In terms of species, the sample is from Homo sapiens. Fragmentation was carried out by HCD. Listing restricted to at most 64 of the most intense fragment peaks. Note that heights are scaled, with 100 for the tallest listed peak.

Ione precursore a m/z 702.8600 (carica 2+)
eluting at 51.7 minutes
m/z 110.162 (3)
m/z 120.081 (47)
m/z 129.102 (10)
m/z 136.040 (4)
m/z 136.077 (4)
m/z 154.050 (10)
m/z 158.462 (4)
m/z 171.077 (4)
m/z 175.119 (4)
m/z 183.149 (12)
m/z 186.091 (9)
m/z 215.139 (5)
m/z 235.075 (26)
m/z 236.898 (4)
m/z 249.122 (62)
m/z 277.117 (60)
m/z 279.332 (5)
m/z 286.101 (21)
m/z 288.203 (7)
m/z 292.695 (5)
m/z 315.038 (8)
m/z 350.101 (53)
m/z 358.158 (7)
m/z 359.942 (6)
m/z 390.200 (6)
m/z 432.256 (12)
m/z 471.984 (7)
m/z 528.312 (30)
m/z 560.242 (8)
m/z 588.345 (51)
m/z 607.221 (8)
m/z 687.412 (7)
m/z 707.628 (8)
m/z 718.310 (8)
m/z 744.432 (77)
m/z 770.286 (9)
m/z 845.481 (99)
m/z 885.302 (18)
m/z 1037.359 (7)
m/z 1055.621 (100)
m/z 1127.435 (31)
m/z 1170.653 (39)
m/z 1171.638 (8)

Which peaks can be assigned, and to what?
b2-64 171.077, y1 175.119, internal IT 215.139, b2 235.075, b3-64 286.101, b3 350.101, y4 432.256, y11^2 528.312, b5 560.242, y6 588.345, y7 687.412, b7 718.310, y8 744.432, y9 845.481, y11 1055.621, y12 1170.653

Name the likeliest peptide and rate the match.
  SM(ox)DPITGVGVVASR: 99%

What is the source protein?
Multivesicular body subunit 12B (MVB12B, Q9H7P6), residues 46 to 59.